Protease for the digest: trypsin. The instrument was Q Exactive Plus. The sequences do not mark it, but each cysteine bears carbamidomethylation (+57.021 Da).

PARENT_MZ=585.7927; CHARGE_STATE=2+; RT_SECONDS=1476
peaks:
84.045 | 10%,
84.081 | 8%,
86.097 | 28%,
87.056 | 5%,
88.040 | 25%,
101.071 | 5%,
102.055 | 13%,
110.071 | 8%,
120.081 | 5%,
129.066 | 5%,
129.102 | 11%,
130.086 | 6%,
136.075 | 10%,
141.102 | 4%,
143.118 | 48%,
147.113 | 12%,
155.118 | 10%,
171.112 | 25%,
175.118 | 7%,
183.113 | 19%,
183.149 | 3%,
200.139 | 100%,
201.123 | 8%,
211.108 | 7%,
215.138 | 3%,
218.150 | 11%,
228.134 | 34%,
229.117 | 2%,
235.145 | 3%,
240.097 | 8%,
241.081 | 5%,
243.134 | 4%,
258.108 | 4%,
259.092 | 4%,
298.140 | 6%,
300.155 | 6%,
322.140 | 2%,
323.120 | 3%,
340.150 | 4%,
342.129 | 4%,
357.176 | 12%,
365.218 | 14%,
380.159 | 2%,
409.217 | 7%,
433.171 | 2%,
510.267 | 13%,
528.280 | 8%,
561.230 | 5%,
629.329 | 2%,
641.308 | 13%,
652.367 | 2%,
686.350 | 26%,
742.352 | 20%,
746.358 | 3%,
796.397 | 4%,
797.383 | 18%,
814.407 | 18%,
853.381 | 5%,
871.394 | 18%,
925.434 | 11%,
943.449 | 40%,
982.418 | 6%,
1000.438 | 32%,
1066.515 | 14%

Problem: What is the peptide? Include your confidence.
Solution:
1. NLEQGTYFAK | high, 99%

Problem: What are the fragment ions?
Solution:
* 200.139 = a2
* 943.449 = y8
* 228.134 = b2
* 86.097 = immonium L/I
* 686.350 = y6
* 797.383 = y7-NH3
* 814.407 = y7
* 365.218 = y3
* 102.055 = immonium E
* 147.113 = y1
* 357.176 = b3
* 218.150 = y2
* 129.102 = y1-H2O
* 925.434 = y8-H2O
* 84.045 = immonium E-H2O
* 136.075 = immonium Y
* 240.097 = internal EQ-H2O
* 528.280 = y4
* 201.123 = y2-NH3
* 84.081 = immonium K-NH3
* 211.108 = b2-NH3
* 130.086 = y1-NH3
* 120.081 = immonium F
* 101.071 = immonium Q
* 87.056 = a1
* 243.134 = internal LE
* 258.108 = internal EQ
* 340.150 = b3-NH3
* 796.397 = y7-H2O
* 215.138 = internal LE-CO
* 629.329 = y5
* 322.140 = internal GTY
Probable second peptide in the scan: AVEETMTSFR, 2+, precursor 585.78. Ions: b2 171.112, y1 175.118, b3 300.155, y3 409.217, y4 510.267, y5 641.308, y6 742.352, y7 871.394, y8 1000.438